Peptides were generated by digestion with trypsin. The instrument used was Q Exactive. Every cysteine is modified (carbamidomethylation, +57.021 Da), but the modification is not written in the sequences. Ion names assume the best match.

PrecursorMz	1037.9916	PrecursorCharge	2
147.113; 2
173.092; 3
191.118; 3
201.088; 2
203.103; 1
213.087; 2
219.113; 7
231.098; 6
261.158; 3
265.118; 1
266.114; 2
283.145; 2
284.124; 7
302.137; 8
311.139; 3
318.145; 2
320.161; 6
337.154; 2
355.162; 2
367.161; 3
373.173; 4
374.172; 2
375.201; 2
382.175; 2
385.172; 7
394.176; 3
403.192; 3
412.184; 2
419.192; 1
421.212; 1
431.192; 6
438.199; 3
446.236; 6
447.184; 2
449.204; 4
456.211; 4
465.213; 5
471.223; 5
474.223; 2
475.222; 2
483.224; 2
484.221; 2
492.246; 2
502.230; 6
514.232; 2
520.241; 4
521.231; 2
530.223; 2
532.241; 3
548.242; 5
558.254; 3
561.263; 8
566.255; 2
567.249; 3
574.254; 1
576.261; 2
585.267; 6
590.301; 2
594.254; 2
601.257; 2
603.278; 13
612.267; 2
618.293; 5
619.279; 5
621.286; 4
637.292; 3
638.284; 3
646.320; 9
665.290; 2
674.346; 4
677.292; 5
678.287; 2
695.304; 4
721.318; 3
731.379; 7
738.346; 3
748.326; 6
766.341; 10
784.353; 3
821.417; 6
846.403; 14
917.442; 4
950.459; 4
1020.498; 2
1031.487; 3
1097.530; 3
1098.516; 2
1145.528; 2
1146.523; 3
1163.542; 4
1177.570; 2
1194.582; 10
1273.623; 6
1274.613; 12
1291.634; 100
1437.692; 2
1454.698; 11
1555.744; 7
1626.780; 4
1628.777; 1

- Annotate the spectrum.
  147.113 is y1, 173.092 is int(AT), 191.118 is a2, 201.088 is int(EA), 203.103 is int(TE-CO), 213.087 is int(TE-H2O), 219.113 is b2, 231.098 is int(TE), 261.158 is y2, 265.118 is int(TY), 284.124 is int(ATE-H2O), 302.137 is int(ATE), 320.161 is b3, 373.173 is int(ATEA), 374.172 is int(PFE), 375.201 is y3, 421.212 is a4, 431.192 is b4-H2O, 446.236 is y4, 449.204 is b4, 471.223 is int(PPFE), 492.246 is a5, 502.230 is b5-H2O, 520.241 is b5, 561.263 is y5, 603.278 is b6-H2O, 618.293 is int(PPFEF), 621.286 is b6, 646.320 is y11(2+), 674.346 is y6, 731.379 is int(PPFEFI), 766.341 is b7-H2O, 784.353 is b7, 821.417 is y7, 950.459 is y8, 1097.530 is y9, 1098.516 is y9 13C, 1194.582 is y10, 1273.623 is y11-H2O, 1274.613 is y11-NH3, 1291.634 is y11, 1454.698 is y12, 1555.744 is y13, 1626.780 is y14

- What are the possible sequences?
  {"FATEATYPPFEFIDANNK": "almost certain, 99%"}